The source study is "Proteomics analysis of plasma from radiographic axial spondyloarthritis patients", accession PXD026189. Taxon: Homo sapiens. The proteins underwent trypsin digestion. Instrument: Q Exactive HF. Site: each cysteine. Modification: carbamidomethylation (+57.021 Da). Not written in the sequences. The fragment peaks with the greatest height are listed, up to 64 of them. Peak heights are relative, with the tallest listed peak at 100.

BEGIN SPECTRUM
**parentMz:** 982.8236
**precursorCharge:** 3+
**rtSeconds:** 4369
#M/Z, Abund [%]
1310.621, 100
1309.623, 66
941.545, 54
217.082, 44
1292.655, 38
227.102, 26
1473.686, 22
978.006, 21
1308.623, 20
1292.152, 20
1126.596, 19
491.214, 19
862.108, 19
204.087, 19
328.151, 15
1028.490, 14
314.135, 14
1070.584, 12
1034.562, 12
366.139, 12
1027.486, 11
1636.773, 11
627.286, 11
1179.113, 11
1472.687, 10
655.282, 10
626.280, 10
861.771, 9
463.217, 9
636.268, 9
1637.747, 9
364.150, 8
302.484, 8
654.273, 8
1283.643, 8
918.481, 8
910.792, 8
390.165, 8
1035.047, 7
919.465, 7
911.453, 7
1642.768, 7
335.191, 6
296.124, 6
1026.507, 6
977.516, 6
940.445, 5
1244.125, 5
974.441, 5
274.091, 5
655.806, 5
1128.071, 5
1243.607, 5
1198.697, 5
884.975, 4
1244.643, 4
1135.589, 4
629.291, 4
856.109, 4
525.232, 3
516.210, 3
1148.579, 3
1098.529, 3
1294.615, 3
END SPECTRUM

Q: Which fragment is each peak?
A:
335.191 y3
941.545 y9
1070.584 y10
1198.697 y11
884.975 y16(2+)
978.006 y17(2+)
1034.562 y18(2+)
1135.589 y19(2+)
1179.113 y20(2+)
1243.607 y21(2+)
1292.152 y22(2+)
861.771 y22(3+)
910.792 y23(3+)
217.082 b2
364.150 b3
1126.596 y19-H2O(2+)
1283.643 y22-NH3(2+)
974.441 b8-H2O
296.124 internal PES-H2O
314.135 internal PES
516.210 internal PESW(ox)
629.291 internal PESW(ox)L
862.108 y22(3+) 13C
1292.655 y22(2+) 13C

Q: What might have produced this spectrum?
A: SEFPESW(ox)LWNVEDLKEPPKNGISTK
Certainty: good